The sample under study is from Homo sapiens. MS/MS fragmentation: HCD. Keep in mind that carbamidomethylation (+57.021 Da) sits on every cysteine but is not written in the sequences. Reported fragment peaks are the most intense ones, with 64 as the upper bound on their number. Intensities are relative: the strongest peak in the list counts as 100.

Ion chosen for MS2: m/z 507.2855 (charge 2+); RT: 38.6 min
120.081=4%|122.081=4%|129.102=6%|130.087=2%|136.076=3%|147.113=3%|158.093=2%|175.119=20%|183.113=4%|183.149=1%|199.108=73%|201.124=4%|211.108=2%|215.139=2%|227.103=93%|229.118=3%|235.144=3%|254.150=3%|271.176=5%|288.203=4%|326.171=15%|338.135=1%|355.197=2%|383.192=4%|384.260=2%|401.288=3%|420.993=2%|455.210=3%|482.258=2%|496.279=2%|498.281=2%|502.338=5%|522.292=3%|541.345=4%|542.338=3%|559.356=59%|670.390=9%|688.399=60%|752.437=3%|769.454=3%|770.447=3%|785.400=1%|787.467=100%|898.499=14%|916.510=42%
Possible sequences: {"PEVEGTLIR": "almost certain"}
PTMs: none | Elemental formula: C44H76N12O15 | Error: +1.1 ppm | Cleavages seen: 8 of 8 | Source protein: Ribosome-recycling factor, mitochondrial (MRRF, Q96E11) | Residues the ladder does not order: none
Fragment annotation: 175.119 [y1]; 288.203 [y2]; 401.288 [y3]; 502.338 [y4]; 559.356 [y5]; 688.399 [y6]; 787.467 [y7]; 916.510 [y8]; 227.103 [b2]; 326.171 [b3]; 455.210 [b4]; 158.093 [y1-NH3]; 271.176 [y2-NH3]; 384.260 [y3-NH3]; 541.345 [y5-H2O]; 670.390 [y6-H2O]; 769.454 [y7-H2O]; 770.447 [y7-NH3]; 898.499 [y8-H2O]; 199.108 [a2]; 498.281 [prec-H2O(2+)]; 201.124 [int EV-CO]; 211.108 [int EV-H2O]; 215.139 [int TL]; 229.118 [int EV]